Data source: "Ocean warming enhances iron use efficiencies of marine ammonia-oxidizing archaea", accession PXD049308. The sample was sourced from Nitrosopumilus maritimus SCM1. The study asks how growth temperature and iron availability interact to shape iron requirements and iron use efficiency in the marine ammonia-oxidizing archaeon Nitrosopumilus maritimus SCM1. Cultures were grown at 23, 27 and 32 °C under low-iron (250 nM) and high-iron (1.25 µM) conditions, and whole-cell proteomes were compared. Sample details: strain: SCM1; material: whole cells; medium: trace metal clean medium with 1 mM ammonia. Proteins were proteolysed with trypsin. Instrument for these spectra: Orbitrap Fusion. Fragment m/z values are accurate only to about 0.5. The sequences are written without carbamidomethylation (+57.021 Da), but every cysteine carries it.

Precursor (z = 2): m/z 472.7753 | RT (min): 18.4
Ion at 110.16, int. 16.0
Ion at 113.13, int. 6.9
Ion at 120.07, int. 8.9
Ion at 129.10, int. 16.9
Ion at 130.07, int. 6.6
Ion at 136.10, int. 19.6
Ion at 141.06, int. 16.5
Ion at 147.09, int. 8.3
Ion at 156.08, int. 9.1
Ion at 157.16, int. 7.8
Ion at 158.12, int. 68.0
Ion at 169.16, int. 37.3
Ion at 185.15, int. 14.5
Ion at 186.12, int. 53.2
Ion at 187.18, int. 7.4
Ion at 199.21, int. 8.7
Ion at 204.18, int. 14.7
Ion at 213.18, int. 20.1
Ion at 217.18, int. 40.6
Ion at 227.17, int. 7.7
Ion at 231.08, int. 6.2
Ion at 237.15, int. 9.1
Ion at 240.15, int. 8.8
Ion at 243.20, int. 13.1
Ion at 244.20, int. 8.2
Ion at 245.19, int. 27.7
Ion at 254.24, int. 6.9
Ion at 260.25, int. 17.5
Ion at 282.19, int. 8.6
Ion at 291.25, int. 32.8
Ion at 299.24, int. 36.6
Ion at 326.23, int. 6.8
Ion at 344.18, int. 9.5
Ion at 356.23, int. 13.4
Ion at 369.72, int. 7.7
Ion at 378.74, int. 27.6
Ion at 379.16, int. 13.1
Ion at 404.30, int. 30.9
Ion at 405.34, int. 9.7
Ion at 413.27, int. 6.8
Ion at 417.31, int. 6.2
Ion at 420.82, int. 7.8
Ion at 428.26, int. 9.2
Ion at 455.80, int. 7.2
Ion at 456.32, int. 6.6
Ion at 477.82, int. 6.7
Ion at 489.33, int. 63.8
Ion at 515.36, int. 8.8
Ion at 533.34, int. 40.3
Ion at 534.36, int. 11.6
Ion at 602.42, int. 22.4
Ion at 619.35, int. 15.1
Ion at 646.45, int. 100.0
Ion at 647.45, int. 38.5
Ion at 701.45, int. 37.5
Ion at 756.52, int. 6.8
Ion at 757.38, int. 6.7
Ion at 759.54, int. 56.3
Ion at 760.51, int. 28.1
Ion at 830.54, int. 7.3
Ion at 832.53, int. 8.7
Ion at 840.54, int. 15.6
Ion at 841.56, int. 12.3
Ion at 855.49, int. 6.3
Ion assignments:
y1-H2O 129.10
y1 147.09
a2 158.12
b2-NH3 169.16
b2 186.12
y2 204.18
b3-NH3 282.19
y3 291.25
b3 299.24
y4 404.30
y4 13C 405.34
y5-H2O 515.36
y5 533.34
y5 13C 534.36
y6 646.45
y6 13C 647.45
y7 759.54
y7 13C 760.51
y8 830.54
Proposed peptides:
1) NAIIELSGK 99%
Modifications: none; Precursor mass error: +2.3 ppm; Bonds covered: 8 of 8; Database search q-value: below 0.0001; Protein match: Polysaccharide biosynthesis protein CapD (Nmar_0146, A9A1S5); Protein's organism: Nitrosopumilus maritimus; Observed mass: 943.536 Da; Residues whose order the peaks leave open: none